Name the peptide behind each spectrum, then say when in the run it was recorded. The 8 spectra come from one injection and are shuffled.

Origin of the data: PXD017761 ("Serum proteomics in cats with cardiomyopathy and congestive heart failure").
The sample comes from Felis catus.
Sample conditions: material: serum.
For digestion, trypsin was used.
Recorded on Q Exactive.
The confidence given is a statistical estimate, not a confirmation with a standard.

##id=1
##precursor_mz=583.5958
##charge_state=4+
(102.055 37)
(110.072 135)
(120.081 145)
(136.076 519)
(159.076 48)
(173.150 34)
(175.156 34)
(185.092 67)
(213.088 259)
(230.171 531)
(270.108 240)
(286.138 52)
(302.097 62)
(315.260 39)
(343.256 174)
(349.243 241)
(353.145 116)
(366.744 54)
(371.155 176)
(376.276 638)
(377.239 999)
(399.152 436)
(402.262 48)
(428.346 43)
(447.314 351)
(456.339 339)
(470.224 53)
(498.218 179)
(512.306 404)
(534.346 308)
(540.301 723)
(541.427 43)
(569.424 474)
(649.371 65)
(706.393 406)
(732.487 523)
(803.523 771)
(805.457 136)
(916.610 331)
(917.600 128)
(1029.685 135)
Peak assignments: 102.055: immonium E | 136.076: immonium Y | 159.076: int SA | 185.092: int PD-CO | 213.088: int PD | 230.171: cleaved tag | 270.108: int PDG | 286.138: int GEV | 302.097: int DGE | 315.260: a1 | 343.256: b1 | 376.276: y1 | 399.152: int PDGE | 428.346: a2 | 447.314: y2 | 456.339: b2 | 498.218: int PDGEV | 534.346: y3 | 541.427: a3 | 569.424: b3 | 649.371: y4 | 706.393: y5 | 732.487: b4 | 803.523: b5 | 805.457: y6 | 916.610: b6 | 1029.685: b7
Rank 1: (+229.16)-LLIYAILPDGEVVGDSAK(+229.16) [0.99]
RT (min): 110.0

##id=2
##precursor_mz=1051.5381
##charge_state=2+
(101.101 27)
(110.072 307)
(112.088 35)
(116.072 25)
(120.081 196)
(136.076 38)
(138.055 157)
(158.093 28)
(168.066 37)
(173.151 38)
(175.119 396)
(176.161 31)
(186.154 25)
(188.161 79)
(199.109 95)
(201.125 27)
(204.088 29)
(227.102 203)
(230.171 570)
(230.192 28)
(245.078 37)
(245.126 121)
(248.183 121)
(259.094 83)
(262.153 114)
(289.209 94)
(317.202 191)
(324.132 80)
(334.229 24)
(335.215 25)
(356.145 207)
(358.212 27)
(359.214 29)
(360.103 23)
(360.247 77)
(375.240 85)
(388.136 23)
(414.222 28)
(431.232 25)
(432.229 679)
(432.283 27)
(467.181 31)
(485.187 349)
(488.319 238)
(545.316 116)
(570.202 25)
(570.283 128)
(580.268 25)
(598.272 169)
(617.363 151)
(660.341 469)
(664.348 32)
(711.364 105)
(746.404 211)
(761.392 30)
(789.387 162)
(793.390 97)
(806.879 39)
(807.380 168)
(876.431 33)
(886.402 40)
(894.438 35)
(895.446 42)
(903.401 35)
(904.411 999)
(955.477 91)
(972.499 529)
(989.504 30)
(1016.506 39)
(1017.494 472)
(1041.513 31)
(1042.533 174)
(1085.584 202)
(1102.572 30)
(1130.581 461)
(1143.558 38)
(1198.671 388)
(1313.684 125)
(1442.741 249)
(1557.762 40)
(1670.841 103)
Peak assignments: 112.088: immonium R-NH3 | 158.093: y1-NH3 | 175.119: y1 | 199.109: int PE-CO | 201.125: int IS | 227.102: int PE | 230.171: cleaved tag | 245.078: int DE | 245.126: y2-NH3 | 259.094: int EE | 262.153: y2 | 289.209: a1 | 317.202: b1 | 356.145: int PEE | 358.212: y3-NH3 | 360.103: int DED | 375.240: y3 | 388.136: int EEE | 414.222: b2-H2O | 432.229: b2 | 485.187: int PEEE | 488.319: y4 | 545.316: b3 | 598.272: int PEEEI | 617.363: y5 | 660.341: b4 | 746.404: y6 | 761.392: a5 | 789.387: b5 | 886.402: b6-H2O | 904.411: b6 | 955.477: y8-NH3 | 972.499: y8 | 989.504: a7 | 1017.494: b7 | 1042.533: precursor-H2O++ | 1085.584: y9 | 1130.581: b8 | 1198.671: y10 | 1313.684: y11 | 1442.741: y12 | 1557.762: y13 | 1670.841: y14
Rank 1: (+229.16)-SDLDEDIIPEEEIISR [0.99]
RT (min): 92.1

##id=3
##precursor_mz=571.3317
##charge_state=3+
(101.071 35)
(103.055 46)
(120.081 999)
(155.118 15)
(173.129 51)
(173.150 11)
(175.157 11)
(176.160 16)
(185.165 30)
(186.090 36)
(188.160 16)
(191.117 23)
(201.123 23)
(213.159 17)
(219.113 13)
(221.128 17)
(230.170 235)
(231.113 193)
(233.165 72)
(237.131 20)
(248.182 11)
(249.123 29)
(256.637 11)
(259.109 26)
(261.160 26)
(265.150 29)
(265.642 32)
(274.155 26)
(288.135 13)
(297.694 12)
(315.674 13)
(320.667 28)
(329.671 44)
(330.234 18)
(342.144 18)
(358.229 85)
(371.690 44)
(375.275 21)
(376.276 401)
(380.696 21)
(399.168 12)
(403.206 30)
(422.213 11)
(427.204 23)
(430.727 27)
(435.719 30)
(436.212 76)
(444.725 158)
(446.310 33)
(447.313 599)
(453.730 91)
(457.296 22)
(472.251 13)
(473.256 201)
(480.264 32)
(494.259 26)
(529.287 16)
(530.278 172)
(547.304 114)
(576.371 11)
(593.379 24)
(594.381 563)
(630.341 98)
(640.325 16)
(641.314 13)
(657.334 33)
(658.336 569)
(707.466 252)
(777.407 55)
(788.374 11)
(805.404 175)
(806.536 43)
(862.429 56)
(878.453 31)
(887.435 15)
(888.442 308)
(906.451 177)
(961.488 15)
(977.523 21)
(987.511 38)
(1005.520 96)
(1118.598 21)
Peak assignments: 101.071: immonium Q | 120.081: immonium F | 173.129: int TV-CO | 185.165: int VL-CO | 191.117: int FA-CO | 201.123: int TV | 213.159: int VL | 219.113: int FA | 221.128: int FT-CO | 230.170: cleaved tag | 231.113: int FT-H2O | 233.165: int LF-CO | 249.123: int FT | 261.160: int LF | 297.694: y3++ | 330.234: a1 | 358.229: b1 | 376.276: y1 | 447.313: y2 | 473.256: b2 | 530.278: b3 | 576.371: y3-H2O | 594.381: y3 | 630.341: a4 | 640.325: b4-H2O | 641.314: b4-NH3 | 658.336: b4 | 707.466: y4 | 777.407: a5 | 788.374: b5-NH3 | 805.404: b5 | 806.536: y5 | 878.453: a6 | 888.442: b6-H2O | 906.451: b6 | 977.523: a7 | 987.511: b7-H2O | 1005.520: b7 | 1118.598: b8
Rank 1: (+229.16)-QDGQFTVLFAK(+229.16) [0.99]
RT (min): 91.3

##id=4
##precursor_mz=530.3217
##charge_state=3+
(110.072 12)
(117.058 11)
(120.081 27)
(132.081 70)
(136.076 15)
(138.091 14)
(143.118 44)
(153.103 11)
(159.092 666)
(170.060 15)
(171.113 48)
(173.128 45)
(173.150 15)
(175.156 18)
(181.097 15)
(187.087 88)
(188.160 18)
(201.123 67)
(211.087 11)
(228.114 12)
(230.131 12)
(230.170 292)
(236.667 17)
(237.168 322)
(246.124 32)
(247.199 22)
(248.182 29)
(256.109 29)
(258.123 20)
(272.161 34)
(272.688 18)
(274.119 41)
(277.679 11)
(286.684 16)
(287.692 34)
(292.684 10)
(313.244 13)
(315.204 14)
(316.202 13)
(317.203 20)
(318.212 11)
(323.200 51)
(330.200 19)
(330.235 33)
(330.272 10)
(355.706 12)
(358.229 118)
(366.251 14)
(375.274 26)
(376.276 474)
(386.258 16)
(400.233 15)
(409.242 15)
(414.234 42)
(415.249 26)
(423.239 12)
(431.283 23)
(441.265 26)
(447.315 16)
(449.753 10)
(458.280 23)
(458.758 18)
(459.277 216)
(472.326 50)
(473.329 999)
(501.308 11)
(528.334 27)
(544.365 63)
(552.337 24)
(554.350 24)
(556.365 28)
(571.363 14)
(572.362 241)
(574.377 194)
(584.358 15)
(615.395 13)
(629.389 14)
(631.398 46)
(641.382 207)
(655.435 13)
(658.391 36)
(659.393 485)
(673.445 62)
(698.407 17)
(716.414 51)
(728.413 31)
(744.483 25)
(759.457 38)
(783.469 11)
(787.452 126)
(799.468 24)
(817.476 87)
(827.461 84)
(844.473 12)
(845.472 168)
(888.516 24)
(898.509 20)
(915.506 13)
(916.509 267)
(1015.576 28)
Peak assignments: 143.118: int AV-CO | 159.092: immonium W | 171.113: int AV | 173.128: int LS-CO | 201.123: int LS | 230.131: int WA-CO | 230.170: cleaved tag | 237.168: y2++ | 246.124: int SW-CO | 256.109: int SW-H2O | 258.123: int WA | 272.161: int AVT | 274.119: int SW | 287.692: y3++ | 330.235: a1 | 358.229: b1 | 376.276: y1 | 431.283: a2 | 441.265: b2-H2O | 459.277: b2 | 473.329: y2 | 544.365: a3 | 554.350: b3-H2O | 556.365: y3-H2O | 572.362: b3 | 574.377: y3 | 631.398: a4 | 641.382: b4-H2O | 655.435: y4-H2O | 659.393: b4 | 673.445: y4 | 744.483: y5 | 817.476: a5 | 827.461: b5-H2O | 845.472: b5 | 888.516: a6 | 916.509: b6 | 1015.576: b7
Rank 1: (+229.16)-QTLSWAVTPK(+229.16) [0.99]
RT (min): 81.9

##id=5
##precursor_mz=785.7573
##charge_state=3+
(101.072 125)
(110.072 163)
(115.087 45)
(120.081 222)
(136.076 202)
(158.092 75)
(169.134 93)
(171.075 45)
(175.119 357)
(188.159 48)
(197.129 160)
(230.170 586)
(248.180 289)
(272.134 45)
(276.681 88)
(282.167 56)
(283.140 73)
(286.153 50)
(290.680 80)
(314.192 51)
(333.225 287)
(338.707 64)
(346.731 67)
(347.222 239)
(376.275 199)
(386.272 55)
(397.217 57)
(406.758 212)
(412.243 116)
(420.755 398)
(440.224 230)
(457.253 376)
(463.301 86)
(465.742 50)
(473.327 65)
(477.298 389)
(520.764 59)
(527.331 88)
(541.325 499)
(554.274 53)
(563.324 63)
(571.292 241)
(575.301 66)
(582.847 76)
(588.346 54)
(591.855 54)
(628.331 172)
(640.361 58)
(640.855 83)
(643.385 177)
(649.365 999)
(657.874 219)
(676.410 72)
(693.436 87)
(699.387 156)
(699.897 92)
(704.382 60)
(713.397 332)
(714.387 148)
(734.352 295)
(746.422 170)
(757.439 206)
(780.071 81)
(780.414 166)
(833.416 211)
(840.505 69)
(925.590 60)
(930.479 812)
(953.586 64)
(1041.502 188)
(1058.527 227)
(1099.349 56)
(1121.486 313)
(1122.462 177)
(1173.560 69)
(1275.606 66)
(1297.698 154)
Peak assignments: 101.072: immonium Q | 110.072: immonium H | 120.081: immonium F | 136.076: immonium Y | 158.092: y1-NH3 | 169.134: int PV-CO | 175.119: y1 | 197.129: int PV | 230.170: cleaved tag | 282.167: b3-NH3++ | 283.140: int PGQ | 286.153: y5++ | 290.680: b3++ | 338.707: b4-NH3++ | 347.222: b4++ | 386.272: b1 | 412.243: b5-NH3++ | 420.755: b5++ | 440.224: y4-NH3 | 457.253: y4 | 465.742: y8++ | 477.298: b6++ | 541.325: b7++ | 554.274: y5-NH3 | 563.324: b3-NH3 | 571.292: y5 | 582.847: b8-H2O++ | 591.855: b8++ | 640.361: b9-H2O++ | 640.855: b9-NH3++ | 649.365: b9++ | 676.410: b4-NH3 | 693.436: b4 | 704.382: b10-H2O++ | 713.397: b10++ | 734.352: y6 | 780.071: precursor-NH3+++ | 833.416: y7 | 840.505: b5 | 925.590: a6 | 930.479: y8 | 953.586: b6 | 1041.502: y9-NH3 | 1058.527: y9 | 1173.560: y10 | 1297.698: b9
Rank 1: (+229.16)-RGHLFLQTDQPVYNPGQR [0.99]
RT (min): 65.8

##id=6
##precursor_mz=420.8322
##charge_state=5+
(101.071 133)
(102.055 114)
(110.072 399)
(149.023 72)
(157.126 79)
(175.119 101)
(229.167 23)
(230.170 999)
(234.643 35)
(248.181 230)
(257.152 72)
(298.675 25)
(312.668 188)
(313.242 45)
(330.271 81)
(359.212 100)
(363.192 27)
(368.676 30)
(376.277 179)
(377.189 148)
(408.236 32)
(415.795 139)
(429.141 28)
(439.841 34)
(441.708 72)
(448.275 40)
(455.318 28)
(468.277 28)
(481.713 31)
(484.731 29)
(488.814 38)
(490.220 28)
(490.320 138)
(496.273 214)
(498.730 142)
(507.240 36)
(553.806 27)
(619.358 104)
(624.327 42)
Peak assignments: 101.071: immonium Q | 102.055: immonium E | 110.072: immonium H | 230.170: cleaved tag | 312.668: b3++ | 359.212: b1 | 368.676: b4-NH3++ | 376.277: y1 | 377.189: b4++ | 441.708: b5++ | 468.277: a2 | 488.814: y4++ | 490.220: b6-NH3++ | 490.320: y2 | 496.273: b2 | 498.730: b6++ | 619.358: y3 | 624.327: b3
Rank 1: (+229.16)-EHQEENQK(+229.16)ENK(+229.16) [0.99]
RT (min): 42.0

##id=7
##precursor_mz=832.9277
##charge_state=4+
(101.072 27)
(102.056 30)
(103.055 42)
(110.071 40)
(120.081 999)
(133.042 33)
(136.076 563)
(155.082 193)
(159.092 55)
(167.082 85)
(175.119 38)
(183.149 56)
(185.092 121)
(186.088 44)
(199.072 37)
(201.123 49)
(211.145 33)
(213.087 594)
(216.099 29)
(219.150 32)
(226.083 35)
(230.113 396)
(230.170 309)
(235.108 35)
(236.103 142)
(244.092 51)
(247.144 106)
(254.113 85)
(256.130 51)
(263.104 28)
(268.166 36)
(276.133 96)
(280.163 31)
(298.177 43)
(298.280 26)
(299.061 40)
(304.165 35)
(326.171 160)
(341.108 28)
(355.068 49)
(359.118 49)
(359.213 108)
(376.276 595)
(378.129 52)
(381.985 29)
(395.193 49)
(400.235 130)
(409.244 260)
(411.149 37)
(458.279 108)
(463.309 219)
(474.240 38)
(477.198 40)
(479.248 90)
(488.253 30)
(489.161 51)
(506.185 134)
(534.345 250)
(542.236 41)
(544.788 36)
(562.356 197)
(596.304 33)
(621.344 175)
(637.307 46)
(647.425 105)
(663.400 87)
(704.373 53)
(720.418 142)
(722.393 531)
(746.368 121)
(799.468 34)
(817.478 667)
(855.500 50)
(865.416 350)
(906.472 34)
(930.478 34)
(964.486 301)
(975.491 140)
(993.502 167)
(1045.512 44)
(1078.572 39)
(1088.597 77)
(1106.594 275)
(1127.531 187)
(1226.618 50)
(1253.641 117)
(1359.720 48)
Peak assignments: 101.072: immonium Q | 102.056: immonium E | 120.081: immonium F | 136.076: immonium Y | 155.082: int PG | 159.092: immonium W | 167.082: int PS-H2O | 183.149: int IP-CO | 185.092: int PS | 201.123: int SL | 211.145: int IP | 213.087: int PD | 216.099: int QD-CO | 219.150: int FV-CO | 230.170: cleaved tag | 235.108: int DF-CO | 244.092: int QD | 247.144: int FV | 256.130: int PGT | 263.104: int DF | 276.133: int FQ | 326.171: int IPD | 359.118: int QDD | 359.213: b1 | 376.276: y1 | 378.129: int DDF | 400.235: y5-H2O++ | 409.244: y5++ | 458.279: b2 | 477.198: int DDFV | 506.185: int FQDD | 562.356: y2 | 621.344: b3 | 663.400: y3 | 704.373: b4-H2O | 720.418: y4 | 722.393: b4 | 799.468: y5-H2O | 817.478: y5 | 906.472: b6 | 975.491: b7-H2O | 993.502: b7 | 1088.597: b8-H2O | 1106.594: b8 | 1253.641: b9
Rank 1: (+229.16)-EVYTPSSLFQDDFVIPDISEPGTWK(+229.16) [0.90]
RT (min): 115.3

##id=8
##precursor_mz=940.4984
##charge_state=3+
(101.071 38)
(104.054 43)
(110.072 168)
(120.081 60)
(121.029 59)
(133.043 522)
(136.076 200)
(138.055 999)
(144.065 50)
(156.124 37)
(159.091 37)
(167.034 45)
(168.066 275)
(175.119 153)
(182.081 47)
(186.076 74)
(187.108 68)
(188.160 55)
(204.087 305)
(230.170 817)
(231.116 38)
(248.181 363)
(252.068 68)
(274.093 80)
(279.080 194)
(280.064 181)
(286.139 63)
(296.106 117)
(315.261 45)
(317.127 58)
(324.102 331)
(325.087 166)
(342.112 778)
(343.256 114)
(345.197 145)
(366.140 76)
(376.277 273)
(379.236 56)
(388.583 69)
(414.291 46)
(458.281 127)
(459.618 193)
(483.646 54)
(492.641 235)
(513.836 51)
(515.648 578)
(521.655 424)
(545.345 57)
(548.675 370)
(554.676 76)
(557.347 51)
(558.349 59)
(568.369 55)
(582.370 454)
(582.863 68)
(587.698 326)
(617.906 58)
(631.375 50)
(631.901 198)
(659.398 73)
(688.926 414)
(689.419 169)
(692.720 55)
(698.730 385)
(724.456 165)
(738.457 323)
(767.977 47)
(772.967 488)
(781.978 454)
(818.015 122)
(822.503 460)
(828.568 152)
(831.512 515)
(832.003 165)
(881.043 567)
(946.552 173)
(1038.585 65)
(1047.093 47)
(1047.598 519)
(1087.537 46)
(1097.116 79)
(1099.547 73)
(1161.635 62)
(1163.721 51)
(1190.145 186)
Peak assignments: 104.054: immonium M | 110.072: immonium H | 133.043: immonium C(cam) | 136.076: immonium Y | 182.081: y1 | 230.170: cleaved tag | 286.139: int VEG | 315.261: a1 | 317.127: int GVC(+57.02) | 324.102: y2-H2O | 342.112: y2 | 343.256: b1 | 414.291: b2 | 513.836: b6++ | 582.370: b7++ | 631.901: b8++ | 688.926: b9++ | 738.457: b10++ | 772.967: b11-H2O++ | 781.978: b11++ | 822.503: b12-H2O++ | 828.568: b4 | 831.512: b12++ | 881.043: b13++ | 946.552: b14++ | 1038.585: b16-H2O++ | 1047.598: b16++ | 1097.116: b17++ | 1161.635: b18++ | 1163.721: b7 | 1190.145: b19++
Rank 1: (+229.16)-LAGK(+229.16)PTHVNVSVVMSDVEGVC(+57.02)Y [0.99]
RT (min): 88.5